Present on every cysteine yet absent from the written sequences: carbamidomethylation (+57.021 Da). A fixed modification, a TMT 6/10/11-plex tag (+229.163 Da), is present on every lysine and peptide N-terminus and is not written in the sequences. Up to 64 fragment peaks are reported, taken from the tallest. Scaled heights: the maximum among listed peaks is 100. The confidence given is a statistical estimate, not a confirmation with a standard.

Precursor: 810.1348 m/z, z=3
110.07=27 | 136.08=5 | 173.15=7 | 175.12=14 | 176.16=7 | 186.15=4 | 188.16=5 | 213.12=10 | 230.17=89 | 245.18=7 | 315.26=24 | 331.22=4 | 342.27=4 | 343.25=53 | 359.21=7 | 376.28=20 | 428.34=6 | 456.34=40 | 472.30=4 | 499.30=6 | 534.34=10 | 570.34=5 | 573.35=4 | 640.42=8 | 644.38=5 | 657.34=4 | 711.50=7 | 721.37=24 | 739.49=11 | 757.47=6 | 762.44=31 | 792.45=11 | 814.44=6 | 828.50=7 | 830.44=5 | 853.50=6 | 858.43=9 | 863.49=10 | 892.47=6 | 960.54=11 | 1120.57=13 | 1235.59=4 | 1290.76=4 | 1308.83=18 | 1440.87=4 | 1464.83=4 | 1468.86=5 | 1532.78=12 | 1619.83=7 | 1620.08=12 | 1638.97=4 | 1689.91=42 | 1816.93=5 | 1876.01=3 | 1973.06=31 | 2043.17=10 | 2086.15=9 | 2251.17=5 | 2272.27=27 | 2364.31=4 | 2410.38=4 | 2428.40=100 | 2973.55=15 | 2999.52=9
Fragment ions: 376.28 (y1+), 534.34 (y3+), 762.44 (y5+), 863.49 (y6+), 960.54 (y7+), 1120.57 (y8+), 1235.59 (y9+), 1689.91 (y11+), 1876.01 (y13+), 1973.06 (y14+), 2086.15 (y15+), 343.25 (b1+), 456.34 (b2+), 640.42 (b4+), 739.49 (b5+), 1308.83 (b8+), 1468.86 (b9+), 315.26 (a1+), 428.34 (a2+), 711.50 (a5+), 1440.87 (a9+), 2428.40 (prec+), 570.34 (internal-PKD), 853.50 (internal-PSVPKD), 230.17 (cleaved tag)
Match: ILPSVPKDCPTPMGTK
Posterior probability: 0.99
Formula: C100[13C]12H189N22[15N]3O29S2
Calculated monoisotopic mass: 2427.3838 Da
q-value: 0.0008
Observed mass: 2427.383 Da
Residues the ladder does not order: P6-K7, P12-M13, G14-T15

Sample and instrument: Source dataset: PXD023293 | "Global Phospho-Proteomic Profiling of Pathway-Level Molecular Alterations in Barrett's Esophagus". The material is from Homo sapiens. Sample details: material: esophageal biopsy; multiplexed: Barrett's esophagus, paired adjacent normal and non-Barrett's control biopsies. The enzyme used for digestion was trypsin. MS instrument: Q Exactive HF-X. Fragment peaks have been charge-reduced to 1+ wherever their charge could be determined.